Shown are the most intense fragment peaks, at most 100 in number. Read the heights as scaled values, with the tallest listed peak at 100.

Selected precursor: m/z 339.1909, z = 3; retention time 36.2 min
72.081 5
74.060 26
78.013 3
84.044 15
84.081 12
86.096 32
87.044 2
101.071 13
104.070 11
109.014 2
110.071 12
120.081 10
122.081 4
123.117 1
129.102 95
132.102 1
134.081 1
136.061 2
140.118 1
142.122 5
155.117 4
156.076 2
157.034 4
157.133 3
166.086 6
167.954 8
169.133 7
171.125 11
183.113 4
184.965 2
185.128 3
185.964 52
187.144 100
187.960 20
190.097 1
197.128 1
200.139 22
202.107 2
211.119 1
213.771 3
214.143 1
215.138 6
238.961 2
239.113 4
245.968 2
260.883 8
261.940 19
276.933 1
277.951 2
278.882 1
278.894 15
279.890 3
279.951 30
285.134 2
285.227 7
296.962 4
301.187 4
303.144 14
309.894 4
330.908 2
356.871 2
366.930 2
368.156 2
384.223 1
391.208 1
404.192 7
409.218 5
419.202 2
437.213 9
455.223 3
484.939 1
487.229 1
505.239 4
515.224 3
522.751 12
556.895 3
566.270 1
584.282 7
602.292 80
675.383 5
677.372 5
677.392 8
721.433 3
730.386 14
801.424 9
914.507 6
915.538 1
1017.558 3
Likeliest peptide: TIAKPTTHF - 99%
Theoretical neutral mass: 1014.5498 Da; Precursor mass error: +1.0 ppm; Backbone bonds with an ion: 8 of 8; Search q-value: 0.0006; Source protein: Sentrin-specific protease 1 (SENP1, Q9P0U3); Organism: Homo sapiens; Precursor neutral mass: 1014.551 Da
Ion assignments:
* 187.144 = a(2)
* 602.292 = y(5)
* 86.096 = Imm-L/I
* 74.060 = a(1)
* 303.144 = y(2)
* 730.386 = y(6)
* 84.081 = Imm-K-NH3
* 110.071 = Imm-H
* 120.081 = Imm-F
* 801.424 = y(7)
* 437.213 = internal PTTH
* 404.192 = y(3)
* 584.282 = y(5)-H2O
* 166.086 = y(1)
* 215.138 = b(2)
* 914.507 = y(8)
* 505.239 = y(4)
* 285.134 = y(2)-H2O
* 197.128 = b(2)-H2O
* 487.229 = y(4)-H2O

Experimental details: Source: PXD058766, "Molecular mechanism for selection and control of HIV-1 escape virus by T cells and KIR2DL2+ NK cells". Organisms in this study: Homo sapiens and Human immunodeficiency virus 1. The sample: strain: CD4.221-C*12:02; material: B lymphoblastoid cells; treatment: HIV-1 NL4-3 infection; genotype: virus wild type; time: 3 days post infection; extract: HLA class I peptides (W6/32 immunoprecipitation); fraction: odd fraction pool. No digest: the peptides were measured without adding a protease. For these measurements the instrument was Q Exactive HF.